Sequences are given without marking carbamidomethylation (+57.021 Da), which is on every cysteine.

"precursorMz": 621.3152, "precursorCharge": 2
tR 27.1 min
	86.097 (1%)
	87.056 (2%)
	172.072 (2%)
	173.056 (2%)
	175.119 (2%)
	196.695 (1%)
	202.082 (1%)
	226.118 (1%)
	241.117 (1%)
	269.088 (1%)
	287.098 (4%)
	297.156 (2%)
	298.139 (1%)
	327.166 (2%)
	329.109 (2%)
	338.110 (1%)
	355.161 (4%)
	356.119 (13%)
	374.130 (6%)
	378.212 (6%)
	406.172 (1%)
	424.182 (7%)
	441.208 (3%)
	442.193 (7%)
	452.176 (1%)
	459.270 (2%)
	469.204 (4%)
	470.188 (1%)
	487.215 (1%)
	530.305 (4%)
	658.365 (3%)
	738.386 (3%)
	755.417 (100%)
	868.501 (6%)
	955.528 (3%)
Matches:
1) DGNSLPQAANVR (prob. 0.99)
PTMs: none
Formula: C50H84N18O19
Calculated monoisotopic mass: 1240.6160 Da
Precursor mass error: -0.1 ppm
Bonds covered: 8 of 11
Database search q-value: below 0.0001
Source protein: General negative regulator of transcription subunit 1 (SMACR_03402, A0A8S8ZQ14)
Precursor neutral mass: 1240.616 Da
Residues whose order the peaks leave open: D1-G2, A9-V11
Matched peaks: {"y7": 755.42, "b4-H2O": 356.12, "b4": 374.13, "y7²⁺": 378.21, "y8": 868.50, "b3": 287.10, "b5-H2O": 469.20, "y5": 530.31, "y6": 658.37, "y7-NH3": 738.39, "y9": 955.53, "imm(N)": 87.06, "internal GN": 172.07, "y1": 175.12, "b2": 173.06, "y4": 459.27, "internal PQA": 297.16, "b5": 487.22, "b3-H2O": 269.09, "internal NS": 202.08, "internal PQ": 226.12, "b5-NH3": 470.19, "imm(L/I)": 86.10}

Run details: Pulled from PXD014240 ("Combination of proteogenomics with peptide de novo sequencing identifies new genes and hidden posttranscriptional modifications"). Taxon: Sordaria macrospora. Enzymatic digestion was performed using trypsin.